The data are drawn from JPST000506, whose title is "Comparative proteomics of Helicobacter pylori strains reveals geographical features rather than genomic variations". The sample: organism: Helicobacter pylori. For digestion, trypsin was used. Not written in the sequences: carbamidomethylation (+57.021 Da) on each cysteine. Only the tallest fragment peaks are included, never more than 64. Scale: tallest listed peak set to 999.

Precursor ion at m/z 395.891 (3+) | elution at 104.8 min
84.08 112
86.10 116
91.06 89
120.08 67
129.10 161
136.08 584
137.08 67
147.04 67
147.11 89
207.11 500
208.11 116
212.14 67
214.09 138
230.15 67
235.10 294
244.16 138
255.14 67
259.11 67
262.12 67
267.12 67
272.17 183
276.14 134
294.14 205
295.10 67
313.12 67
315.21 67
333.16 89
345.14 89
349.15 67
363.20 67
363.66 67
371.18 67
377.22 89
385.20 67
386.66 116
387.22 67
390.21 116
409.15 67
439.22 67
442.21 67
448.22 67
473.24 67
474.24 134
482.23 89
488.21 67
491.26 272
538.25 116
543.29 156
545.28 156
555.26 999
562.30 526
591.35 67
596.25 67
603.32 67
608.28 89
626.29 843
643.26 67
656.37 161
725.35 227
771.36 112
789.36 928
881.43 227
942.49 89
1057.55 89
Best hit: KDTHLYIAPK [90%]
Monoisotopic mass: 1184.6554 Da | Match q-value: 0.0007 | Protein: RQC P-site tRNA stabilizing factor (rqcP, O25966) | Taxon: Helicobacter pylori | Precursor neutral mass: 1184.651 Da
Peak annotations: 84.08 is immonium K-NH3; 129.10 is y1-H2O; 136.08 is immonium Y; 137.08 is immonium Y iso1; 147.11 is y1; 244.16 is y2; 315.21 is y3; 371.18 is b6-NH3++; 390.21 is prec-NH3+++; 482.23 is b4; 591.35 is y5; 942.49 is b8; 1057.55 is y9